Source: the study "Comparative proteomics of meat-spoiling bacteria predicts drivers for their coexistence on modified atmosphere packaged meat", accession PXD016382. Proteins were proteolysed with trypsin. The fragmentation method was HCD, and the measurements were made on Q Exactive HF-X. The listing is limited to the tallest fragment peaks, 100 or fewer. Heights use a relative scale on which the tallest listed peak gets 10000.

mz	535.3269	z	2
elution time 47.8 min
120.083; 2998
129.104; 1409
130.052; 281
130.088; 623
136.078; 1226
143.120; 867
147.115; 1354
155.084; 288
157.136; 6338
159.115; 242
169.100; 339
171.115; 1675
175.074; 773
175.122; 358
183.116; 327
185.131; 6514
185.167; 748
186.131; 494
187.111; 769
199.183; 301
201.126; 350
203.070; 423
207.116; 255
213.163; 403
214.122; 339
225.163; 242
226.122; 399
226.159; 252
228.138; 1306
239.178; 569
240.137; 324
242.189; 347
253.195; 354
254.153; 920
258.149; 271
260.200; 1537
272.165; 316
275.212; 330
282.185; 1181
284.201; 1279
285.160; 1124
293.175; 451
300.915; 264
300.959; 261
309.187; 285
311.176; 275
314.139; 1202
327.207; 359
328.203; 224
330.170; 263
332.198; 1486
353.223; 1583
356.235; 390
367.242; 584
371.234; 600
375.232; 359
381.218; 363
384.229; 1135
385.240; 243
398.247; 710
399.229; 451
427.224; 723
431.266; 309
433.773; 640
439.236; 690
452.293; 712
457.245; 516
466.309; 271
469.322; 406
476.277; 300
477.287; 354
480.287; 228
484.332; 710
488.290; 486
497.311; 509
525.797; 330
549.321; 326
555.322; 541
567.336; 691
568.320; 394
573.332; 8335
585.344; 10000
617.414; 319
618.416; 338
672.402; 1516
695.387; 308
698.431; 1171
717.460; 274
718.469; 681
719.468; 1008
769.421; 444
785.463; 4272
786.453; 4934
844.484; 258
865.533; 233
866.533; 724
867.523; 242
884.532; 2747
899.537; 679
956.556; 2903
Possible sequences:
- IGINVPTDLK	99%
Mods: none; Error: +19.9 ppm; Matched intensity: 36%; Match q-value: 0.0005
Fragment ions:
* 129.10 = y_1-H2O
* 130.09 = y_1-NH3
* 143.12 = a_2
* 147.12 = y_1
* 171.12 = b_2
* 242.19 = y_2-H2O
* 260.20 = y_2
* 284.20 = b_3
* 285.16 = int GIN
* 311.18 = int NVP
* 314.14 = int PTD
* 327.21 = int INV
* 330.17 = int TDL
* 375.23 = y_3
* 381.22 = b_4-NH3
* 384.23 = int GINV
* 398.25 = b_4
* 427.22 = int PTDL
* 469.32 = a_5
* 476.28 = y_4
* 480.29 = b_5-NH3
* 497.31 = b_5
* 555.32 = y_5-H2O
* 573.33 = y_5
* 672.40 = y_6
* 769.42 = y_7-NH3
* 786.45 = y_7
* 899.54 = y_8
* 956.56 = y_9
Likely co-fragmented peptide: ALVSLPGVGQK/2 at m/z 534.83, with b_2 185.13, y_3 332.20, b_4 371.23, y_4 431.27, y_5 488.29, y_6 585.34, y_7 698.43, y_8 785.46, y_9 884.53